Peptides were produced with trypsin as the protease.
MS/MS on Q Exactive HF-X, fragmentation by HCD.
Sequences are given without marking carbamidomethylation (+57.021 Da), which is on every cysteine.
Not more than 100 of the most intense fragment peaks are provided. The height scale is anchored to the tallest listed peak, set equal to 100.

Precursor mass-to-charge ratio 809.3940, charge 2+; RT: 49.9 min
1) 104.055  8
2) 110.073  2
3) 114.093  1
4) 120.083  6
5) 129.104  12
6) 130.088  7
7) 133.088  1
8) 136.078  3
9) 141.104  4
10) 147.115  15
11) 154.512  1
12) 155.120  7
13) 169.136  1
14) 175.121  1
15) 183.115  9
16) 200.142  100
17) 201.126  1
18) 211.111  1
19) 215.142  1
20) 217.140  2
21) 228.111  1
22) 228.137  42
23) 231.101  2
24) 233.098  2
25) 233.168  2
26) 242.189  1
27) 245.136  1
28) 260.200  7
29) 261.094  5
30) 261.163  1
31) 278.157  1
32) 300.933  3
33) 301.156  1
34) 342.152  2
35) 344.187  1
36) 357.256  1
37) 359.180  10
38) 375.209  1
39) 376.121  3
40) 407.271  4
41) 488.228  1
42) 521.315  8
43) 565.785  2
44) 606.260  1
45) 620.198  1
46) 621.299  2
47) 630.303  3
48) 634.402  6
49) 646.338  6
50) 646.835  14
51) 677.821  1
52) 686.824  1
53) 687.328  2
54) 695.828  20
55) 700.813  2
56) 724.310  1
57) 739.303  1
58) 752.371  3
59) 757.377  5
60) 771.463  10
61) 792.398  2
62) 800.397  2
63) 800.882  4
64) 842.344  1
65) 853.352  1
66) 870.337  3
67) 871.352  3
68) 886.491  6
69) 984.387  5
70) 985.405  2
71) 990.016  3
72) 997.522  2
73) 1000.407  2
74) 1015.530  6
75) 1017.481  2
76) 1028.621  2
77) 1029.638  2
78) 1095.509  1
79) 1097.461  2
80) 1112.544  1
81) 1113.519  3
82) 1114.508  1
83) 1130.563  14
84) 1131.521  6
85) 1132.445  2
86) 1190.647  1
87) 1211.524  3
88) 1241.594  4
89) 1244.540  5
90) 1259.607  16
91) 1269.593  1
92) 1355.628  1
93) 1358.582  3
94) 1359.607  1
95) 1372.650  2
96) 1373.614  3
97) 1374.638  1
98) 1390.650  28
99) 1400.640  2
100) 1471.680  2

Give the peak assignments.
104.055: imm(M), 110.073: imm(H), 120.083: imm(F), 129.104: y1-18, 130.088: y1-17, 147.115: y1, 200.142: a2, 211.111: b2-17, 217.140: internal IM-28, 228.137: b2, 233.098: internal ME-28, 233.168: internal FL-28, 242.189: y2-18, 245.136: internal IM, 260.200: y2, 261.094: internal ME, 261.163: internal FL, 342.152: b3-17, 359.180: b3, 375.209: internal LNF, 376.121: internal MED, 407.271: y3, 488.228: b4, 521.315: y4, 565.785: y9^2, 606.260: b10^2, 621.299: y10-18^2, 630.303: y10^2, 634.402: y5, 686.824: y11-18^2, 687.328: y11-18^2 iso1, 695.828: y11^2, 752.371: y12^2, 771.463: y6, 800.882: prec-17^2, 886.491: y7, 984.387: b8, 997.522: y8-18, 1015.530: y8, 1112.544: y9-18, 1130.563: y9, 1211.524: b10, 1241.594: y10-18, 1259.607: y10, 1358.582: b11, 1372.650: y11-18, 1373.614: y11-17, 1390.650: y11, 1471.680: b12

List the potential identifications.
NIMEDEDHLNFLK (99%)

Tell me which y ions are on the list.
y1, y2, y3, y4, y5, y6, y7, y8, y9, y10, y11 and y12.

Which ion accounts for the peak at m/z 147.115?
m/z: 147.115 | Ion: y1 | Description: the last residue (K), charge 1+

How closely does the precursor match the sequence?
theoretical_mz=809.3825; error=+14.2 ppm.